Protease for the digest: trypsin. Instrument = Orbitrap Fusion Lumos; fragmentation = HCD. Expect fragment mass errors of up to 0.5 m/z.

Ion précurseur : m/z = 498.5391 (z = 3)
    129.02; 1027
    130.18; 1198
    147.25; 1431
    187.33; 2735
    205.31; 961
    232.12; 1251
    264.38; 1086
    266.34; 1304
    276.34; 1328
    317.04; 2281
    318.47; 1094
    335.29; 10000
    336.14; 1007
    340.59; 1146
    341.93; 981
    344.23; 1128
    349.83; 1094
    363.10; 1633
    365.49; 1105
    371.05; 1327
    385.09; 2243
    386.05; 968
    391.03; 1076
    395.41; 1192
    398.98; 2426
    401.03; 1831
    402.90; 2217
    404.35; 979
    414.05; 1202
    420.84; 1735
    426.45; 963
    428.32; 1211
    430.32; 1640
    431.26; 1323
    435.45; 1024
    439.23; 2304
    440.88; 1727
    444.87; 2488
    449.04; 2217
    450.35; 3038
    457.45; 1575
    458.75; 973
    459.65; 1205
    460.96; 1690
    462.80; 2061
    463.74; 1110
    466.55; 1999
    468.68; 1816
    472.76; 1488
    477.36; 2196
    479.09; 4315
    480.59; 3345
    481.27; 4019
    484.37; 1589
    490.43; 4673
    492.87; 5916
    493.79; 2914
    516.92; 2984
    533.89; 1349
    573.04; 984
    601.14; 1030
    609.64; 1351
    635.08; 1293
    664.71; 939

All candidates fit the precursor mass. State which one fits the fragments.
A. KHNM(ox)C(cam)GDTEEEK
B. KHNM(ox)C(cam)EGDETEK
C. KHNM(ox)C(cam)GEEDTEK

Result: A, KHNM(ox)C(cam)GDTEEEK.

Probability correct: 0.90
Annotation:
y1	147.25
y2	276.34
y7^2+	404.35
b7^2+	430.32
b8^2+	480.59
y8^2+	484.37
parent-18^3+	492.87